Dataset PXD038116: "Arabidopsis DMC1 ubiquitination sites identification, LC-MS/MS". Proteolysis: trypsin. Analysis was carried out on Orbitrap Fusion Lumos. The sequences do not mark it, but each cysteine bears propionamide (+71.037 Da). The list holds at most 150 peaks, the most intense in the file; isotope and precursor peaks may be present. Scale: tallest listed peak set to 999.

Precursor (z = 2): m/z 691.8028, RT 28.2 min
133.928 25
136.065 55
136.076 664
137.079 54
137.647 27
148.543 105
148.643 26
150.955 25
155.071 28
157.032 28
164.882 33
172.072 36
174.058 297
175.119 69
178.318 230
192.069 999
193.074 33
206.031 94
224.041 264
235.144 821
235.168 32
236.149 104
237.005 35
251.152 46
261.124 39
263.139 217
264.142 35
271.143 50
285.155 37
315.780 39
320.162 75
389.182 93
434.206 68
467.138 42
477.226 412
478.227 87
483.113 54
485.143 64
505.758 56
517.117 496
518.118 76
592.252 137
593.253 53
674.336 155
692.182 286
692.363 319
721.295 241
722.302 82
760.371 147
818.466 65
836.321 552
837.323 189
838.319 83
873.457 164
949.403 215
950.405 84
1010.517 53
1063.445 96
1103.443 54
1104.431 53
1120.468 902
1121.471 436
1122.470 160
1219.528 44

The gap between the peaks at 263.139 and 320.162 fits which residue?
The interval measures 57.023 and matches glycine (G), residue mass 57.021.

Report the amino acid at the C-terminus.
Arginine [R].

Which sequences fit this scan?
YVGNIDEDGACR
Confidence: very likely, 90%
Alternatives: none found

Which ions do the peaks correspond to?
{"136.076": "imm(Y)", "137.079": "imm(Y)+i", "172.072": "int GN", "175.119": "y1", "235.144": "a2", "236.149": "a2+i", "263.139": "b2", "264.142": "b2+i", "271.143": "int VGN", "285.155": "int GNI", "320.162": "b3", "434.206": "b4", "477.226": "y4", "478.227": "y4+i", "592.252": "y5", "593.253": "y5+i", "721.295": "y6", "722.302": "y6+i", "836.321": "y7", "837.323": "y7+i", "838.319": "y7+2i", "949.403": "y8", "950.405": "y8+i", "1063.445": "y9", "1103.443": "y10-NH3", "1120.468": "y10", "1121.471": "y10+i", "1122.470": "y10+2i", "1219.528": "y11"}